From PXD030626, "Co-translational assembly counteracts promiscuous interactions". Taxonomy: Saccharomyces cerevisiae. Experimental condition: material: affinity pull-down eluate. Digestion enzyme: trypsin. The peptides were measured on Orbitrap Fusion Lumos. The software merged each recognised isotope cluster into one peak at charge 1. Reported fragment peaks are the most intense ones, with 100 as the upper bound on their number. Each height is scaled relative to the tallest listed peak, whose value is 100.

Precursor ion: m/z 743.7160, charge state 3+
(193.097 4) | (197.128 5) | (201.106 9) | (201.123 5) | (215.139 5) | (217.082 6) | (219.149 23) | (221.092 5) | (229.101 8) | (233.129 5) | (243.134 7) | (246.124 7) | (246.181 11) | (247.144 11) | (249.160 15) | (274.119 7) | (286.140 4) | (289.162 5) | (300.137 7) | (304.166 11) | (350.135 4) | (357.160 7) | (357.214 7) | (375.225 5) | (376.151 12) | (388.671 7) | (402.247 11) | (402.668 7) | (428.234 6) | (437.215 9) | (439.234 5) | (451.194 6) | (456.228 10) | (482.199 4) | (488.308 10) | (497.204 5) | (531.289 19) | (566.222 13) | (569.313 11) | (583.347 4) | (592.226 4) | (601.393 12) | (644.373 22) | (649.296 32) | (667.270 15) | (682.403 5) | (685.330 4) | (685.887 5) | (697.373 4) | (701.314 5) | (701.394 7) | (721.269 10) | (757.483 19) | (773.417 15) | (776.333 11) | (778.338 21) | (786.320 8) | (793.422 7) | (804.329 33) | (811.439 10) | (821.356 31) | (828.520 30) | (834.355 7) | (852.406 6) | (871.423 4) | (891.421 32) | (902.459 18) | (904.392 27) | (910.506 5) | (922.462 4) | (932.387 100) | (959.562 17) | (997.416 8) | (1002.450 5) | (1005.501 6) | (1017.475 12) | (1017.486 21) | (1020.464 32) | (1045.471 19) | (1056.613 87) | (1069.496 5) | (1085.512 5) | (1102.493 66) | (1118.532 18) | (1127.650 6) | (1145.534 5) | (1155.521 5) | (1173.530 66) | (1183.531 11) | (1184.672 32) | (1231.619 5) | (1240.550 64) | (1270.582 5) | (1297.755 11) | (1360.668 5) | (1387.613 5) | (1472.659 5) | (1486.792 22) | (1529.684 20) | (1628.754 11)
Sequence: [+27.9949]-ADVHDTHQIGAPMAGVIIEVK
How sure: high
Lower-ranked matches: nothing close
Modified residues: formylation on the N-terminus; Elemental formula: C97H157N27O31S; Theoretical neutral mass: 2228.1260 Da; Mass error: +0.1 ppm; Share of listed intensity explained: 54%; Bonds covered: 16 of 20; Organism: Saccharomyces cerevisiae
Fragment assignments: y2 at 246.181; y3 at 375.225; y4 at 488.308; y5 at 601.393; y7 at 757.483; y8 at 828.520; y9 at 959.562; y10 at 1056.613; y11 at 1127.650; y12 at 1184.672; y13 at 1297.755; b4 at 451.194; b5 at 566.222; b6 at 667.270; b7 at 804.329; b7^2 at 402.668; b8 at 932.387; b9 at 1045.471; b10 at 1102.493; b11 at 1173.530; b12 at 1270.582; b13^2 at 701.314; b14 at 1472.659; b15 at 1529.684; b16 at 1628.754; b17^2 at 871.423; y3-18 at 357.214; b7-18 at 786.320; b11-18 at 1155.521; a3 at 286.140; a7 at 776.333; a8 at 904.392; a9 at 1017.475; a11 at 1145.534; internal PM-28 at 201.106; internal IE-28 at 215.139; internal DT at 217.082; internal PM at 229.101; internal IE at 243.134; internal APM at 300.137; internal GAPM at 357.160; internal PMAGV at 456.228; internal DTHQ at 482.199; internal PMAGVI at 569.313